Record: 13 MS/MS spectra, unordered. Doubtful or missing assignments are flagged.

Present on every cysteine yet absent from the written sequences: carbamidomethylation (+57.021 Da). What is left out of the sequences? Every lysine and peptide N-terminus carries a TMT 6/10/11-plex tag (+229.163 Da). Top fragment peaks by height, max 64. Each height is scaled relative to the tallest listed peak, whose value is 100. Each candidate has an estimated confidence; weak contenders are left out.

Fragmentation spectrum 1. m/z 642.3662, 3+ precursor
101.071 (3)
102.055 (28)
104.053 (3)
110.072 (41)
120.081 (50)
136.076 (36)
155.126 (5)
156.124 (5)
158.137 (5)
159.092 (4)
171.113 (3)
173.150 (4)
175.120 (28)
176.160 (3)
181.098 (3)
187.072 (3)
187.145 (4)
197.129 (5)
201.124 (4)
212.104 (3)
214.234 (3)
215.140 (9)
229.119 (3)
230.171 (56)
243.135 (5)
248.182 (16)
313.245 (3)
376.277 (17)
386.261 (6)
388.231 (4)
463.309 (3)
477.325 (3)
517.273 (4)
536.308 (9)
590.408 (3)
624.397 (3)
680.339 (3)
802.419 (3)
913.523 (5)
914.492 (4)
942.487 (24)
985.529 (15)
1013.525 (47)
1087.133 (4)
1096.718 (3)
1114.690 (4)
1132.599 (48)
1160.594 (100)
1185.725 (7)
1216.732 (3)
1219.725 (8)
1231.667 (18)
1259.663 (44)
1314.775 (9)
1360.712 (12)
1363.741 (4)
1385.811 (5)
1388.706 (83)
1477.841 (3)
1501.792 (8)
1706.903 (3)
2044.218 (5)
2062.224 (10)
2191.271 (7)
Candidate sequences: unknown

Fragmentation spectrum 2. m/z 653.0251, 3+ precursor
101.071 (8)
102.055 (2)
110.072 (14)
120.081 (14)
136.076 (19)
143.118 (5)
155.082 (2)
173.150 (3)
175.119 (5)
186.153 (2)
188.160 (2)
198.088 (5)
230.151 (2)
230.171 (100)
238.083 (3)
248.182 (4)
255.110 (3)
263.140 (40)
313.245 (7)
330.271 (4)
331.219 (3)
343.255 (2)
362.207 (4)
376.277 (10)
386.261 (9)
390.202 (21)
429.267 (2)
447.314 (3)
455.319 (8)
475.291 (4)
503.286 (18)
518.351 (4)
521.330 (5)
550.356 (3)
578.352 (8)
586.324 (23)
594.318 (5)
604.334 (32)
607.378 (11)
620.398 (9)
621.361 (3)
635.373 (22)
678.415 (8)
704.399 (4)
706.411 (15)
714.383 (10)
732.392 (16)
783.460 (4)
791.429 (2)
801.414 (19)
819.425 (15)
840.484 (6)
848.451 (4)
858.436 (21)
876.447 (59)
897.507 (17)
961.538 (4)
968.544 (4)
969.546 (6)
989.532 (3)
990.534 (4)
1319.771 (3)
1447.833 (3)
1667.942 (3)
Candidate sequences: no reliable match

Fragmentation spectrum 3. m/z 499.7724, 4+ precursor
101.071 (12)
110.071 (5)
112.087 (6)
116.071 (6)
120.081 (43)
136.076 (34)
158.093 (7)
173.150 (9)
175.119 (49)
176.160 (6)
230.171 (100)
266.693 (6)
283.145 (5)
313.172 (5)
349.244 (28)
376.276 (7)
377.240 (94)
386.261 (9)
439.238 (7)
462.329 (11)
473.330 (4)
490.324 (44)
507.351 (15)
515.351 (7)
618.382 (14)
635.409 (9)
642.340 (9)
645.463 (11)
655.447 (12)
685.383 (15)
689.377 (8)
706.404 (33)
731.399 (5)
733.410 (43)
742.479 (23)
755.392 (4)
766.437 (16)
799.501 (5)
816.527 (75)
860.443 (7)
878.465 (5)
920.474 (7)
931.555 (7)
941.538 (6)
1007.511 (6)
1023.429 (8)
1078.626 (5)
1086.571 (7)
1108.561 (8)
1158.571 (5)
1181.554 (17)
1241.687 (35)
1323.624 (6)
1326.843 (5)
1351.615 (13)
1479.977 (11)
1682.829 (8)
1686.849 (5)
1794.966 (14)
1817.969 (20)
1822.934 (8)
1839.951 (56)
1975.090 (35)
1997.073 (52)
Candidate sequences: no peptide assigned

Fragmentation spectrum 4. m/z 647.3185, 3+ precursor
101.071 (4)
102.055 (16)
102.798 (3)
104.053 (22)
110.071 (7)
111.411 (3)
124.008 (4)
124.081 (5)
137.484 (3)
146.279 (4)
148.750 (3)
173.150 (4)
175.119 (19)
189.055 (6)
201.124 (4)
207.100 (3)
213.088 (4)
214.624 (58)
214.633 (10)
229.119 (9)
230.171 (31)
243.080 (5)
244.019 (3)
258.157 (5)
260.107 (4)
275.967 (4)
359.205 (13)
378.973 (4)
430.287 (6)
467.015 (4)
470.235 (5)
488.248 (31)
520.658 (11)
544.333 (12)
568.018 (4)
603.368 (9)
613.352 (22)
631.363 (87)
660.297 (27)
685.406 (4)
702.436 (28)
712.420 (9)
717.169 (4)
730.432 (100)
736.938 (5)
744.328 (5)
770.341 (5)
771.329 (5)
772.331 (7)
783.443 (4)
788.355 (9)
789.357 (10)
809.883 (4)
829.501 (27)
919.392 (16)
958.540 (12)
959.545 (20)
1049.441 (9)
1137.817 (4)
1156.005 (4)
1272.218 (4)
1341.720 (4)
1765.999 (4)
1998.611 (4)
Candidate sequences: no peptide assigned

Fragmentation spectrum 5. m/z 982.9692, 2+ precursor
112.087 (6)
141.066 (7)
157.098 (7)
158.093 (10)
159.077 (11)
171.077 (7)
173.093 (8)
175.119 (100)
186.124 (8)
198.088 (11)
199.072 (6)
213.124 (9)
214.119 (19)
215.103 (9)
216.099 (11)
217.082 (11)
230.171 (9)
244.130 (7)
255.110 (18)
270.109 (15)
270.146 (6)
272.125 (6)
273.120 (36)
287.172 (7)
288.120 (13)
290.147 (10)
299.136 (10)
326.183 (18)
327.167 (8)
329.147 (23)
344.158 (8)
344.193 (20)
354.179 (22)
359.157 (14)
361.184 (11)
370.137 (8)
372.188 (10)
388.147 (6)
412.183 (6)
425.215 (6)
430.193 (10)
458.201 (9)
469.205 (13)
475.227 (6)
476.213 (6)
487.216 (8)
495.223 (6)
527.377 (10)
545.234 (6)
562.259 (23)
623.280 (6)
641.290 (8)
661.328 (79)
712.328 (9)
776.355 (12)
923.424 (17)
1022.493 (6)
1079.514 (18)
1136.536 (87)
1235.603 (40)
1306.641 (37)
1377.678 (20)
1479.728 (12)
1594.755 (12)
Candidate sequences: unidentified

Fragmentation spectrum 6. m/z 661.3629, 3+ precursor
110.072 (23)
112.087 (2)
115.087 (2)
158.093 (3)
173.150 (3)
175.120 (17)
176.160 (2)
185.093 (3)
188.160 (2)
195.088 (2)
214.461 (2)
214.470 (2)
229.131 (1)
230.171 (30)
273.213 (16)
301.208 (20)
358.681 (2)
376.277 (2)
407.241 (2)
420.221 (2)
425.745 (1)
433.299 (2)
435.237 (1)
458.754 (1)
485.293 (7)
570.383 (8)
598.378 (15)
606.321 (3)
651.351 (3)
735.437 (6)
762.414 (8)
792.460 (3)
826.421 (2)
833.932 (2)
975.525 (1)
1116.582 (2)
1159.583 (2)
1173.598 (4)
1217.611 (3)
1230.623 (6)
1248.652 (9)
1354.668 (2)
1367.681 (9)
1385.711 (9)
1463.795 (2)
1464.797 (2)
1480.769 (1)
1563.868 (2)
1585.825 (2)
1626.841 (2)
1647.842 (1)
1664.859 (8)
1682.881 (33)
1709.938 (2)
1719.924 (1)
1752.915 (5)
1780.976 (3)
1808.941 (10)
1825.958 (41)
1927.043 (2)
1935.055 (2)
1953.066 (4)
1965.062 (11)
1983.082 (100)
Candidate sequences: {"ALTLHYDRYTTSRR": "probable, 85%"}
Fragment assignments: 110.072 -> imm(H), 112.087 -> imm(R-NH3), 158.093 -> y1-NH3, 175.120 -> y1, 230.171 -> whole tag, 273.213 -> a1, 301.208 -> b1, 1217.611 -> y9, 1354.668 -> y10, 1463.795 -> b10, 1464.797 -> b10 isotope, 1664.859 -> y13-NH3

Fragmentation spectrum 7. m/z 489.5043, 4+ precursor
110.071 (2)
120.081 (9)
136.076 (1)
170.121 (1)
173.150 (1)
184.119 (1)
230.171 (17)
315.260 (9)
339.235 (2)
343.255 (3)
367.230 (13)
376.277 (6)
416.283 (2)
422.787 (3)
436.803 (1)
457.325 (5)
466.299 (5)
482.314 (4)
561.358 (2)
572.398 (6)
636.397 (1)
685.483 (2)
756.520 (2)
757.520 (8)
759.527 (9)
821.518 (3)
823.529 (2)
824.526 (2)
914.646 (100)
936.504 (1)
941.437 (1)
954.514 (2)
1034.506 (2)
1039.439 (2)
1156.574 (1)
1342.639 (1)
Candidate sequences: no confident match

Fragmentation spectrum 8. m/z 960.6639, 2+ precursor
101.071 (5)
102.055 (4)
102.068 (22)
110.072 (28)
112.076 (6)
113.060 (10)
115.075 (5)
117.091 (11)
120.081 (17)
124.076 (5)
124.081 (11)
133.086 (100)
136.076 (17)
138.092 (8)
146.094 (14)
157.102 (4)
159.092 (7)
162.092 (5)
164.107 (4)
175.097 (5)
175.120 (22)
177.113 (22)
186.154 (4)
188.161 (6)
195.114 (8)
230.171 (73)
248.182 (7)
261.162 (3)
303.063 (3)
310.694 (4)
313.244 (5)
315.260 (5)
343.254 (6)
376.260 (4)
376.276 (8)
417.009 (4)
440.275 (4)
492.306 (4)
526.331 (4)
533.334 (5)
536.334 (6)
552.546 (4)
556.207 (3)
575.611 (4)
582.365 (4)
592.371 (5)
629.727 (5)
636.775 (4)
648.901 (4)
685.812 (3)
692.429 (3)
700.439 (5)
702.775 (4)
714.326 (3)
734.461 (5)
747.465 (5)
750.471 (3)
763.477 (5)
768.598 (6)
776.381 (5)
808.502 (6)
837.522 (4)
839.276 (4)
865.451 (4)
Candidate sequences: unidentified

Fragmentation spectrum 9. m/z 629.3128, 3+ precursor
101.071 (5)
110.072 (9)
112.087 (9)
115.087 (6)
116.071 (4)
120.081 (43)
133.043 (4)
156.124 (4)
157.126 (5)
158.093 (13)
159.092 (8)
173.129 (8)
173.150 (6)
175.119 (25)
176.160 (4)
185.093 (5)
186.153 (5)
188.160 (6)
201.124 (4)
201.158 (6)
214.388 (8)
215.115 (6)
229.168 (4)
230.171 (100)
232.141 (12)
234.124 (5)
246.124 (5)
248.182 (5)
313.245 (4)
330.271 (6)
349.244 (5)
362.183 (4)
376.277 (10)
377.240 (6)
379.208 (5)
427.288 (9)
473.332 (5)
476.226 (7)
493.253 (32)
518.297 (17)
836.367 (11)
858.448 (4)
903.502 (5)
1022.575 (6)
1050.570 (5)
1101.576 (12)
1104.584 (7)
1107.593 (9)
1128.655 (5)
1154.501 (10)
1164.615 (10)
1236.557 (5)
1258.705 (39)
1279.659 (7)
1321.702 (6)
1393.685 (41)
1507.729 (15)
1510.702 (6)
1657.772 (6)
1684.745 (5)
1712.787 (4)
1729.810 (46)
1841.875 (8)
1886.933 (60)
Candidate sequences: no reliable match

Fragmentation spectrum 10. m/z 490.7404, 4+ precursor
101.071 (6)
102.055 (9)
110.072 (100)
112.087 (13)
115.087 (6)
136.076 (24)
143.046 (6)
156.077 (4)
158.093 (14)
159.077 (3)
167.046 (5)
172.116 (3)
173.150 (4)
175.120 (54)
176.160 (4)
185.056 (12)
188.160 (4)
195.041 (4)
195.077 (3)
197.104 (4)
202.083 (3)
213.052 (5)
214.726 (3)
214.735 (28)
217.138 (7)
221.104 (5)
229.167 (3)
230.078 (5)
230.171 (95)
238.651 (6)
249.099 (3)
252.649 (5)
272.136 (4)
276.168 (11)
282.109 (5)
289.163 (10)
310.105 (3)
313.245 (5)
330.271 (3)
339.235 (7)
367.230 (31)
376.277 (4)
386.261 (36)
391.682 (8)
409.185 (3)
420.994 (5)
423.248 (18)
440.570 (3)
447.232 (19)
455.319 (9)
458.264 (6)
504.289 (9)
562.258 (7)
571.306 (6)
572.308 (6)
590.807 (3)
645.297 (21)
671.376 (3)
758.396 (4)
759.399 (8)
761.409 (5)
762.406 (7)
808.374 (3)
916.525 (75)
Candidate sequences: no confident match

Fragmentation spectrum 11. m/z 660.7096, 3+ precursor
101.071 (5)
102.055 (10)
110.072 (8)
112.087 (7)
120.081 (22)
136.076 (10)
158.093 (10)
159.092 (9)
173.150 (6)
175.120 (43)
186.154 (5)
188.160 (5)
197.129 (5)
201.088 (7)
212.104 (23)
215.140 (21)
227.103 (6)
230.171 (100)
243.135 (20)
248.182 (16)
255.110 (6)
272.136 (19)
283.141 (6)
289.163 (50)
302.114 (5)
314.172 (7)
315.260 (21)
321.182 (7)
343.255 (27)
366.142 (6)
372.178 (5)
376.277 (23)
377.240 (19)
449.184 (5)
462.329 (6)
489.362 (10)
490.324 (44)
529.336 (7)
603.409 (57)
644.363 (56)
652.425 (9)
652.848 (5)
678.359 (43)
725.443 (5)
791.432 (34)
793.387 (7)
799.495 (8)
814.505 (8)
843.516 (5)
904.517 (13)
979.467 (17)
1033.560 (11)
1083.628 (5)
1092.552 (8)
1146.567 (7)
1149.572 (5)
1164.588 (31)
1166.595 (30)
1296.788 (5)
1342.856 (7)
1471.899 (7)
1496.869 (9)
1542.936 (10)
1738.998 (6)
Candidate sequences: not identified

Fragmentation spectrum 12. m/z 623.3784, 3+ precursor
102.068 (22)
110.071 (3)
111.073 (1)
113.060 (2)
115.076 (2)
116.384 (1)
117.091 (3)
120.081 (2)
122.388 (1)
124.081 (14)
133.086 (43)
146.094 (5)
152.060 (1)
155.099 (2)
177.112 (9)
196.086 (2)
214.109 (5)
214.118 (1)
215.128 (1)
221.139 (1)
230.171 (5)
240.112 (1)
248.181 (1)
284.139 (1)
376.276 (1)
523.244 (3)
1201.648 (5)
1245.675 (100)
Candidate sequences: unknown

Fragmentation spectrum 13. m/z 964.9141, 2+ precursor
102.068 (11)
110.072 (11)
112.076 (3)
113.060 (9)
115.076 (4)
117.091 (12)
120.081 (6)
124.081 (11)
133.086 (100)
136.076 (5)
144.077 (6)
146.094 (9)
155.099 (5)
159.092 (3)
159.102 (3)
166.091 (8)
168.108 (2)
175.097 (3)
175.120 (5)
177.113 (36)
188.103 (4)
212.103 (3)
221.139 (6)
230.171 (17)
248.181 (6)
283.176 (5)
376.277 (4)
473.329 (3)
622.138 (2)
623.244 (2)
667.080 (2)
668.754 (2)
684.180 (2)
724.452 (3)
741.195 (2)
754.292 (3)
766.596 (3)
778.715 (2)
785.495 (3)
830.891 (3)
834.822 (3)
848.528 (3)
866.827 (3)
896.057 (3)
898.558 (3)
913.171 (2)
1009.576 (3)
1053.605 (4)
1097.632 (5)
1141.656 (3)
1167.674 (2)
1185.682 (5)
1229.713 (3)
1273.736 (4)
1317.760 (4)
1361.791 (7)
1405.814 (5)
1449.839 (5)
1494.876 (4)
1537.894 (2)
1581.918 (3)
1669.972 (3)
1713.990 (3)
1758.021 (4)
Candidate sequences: unassigned

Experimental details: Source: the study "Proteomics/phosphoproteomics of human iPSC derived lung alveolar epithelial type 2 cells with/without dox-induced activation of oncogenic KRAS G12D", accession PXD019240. Taxonomy: Homo sapiens. Digestion was done with trypsin. Data were collected on Q Exactive HF-X. Fragment m/z values are singly charged equivalents where a charge could be assigned, and as recorded otherwise.